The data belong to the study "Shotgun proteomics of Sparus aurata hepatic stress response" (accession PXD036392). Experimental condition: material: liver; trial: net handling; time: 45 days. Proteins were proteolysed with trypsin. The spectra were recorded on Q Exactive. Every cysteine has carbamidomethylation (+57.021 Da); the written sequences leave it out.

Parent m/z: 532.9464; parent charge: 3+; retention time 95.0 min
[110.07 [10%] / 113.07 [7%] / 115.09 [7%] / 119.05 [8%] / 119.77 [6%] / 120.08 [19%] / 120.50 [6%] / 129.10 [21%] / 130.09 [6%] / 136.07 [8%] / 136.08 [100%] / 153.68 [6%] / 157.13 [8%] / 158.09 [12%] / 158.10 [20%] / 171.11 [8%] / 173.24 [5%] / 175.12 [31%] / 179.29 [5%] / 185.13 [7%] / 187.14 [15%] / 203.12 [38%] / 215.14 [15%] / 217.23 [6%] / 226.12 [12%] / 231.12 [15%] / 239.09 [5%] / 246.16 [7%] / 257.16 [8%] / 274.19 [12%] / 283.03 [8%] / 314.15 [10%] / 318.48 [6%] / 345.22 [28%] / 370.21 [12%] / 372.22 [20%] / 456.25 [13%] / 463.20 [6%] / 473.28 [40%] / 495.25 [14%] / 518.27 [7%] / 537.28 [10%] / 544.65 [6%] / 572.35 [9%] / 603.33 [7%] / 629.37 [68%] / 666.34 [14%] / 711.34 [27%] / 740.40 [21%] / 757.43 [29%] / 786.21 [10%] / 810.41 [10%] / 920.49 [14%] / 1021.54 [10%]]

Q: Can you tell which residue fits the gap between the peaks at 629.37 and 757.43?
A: Peak-to-peak difference 128.06; matches glutamine (Q), residue mass 128.06.

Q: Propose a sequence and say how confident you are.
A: MVMTLTYQGVQAVR
Probability: 0.99
Alternatives: none

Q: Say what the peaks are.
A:
ion	m/z
y1	175.12
y2	274.19
y3	345.22
y4	473.28
y5	572.35
y6	629.37
y7	757.43
y8	920.49
y9	1021.54
b2	231.12
b4	463.20
y1-NH3	158.09
y2-NH3	257.16
y4-NH3	456.25
y7-NH3	740.40
a2	203.12
internal AV	171.11
internal TL-CO	187.14
internal TL	215.14
imm. Y	136.08

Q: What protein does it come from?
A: Cellular retinoic acid-binding protein 1 (S4S3R9), residues 114 to 127; the same sequence is also encoded elsewhere (other genes: 1).

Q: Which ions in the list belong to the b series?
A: b2 and b4.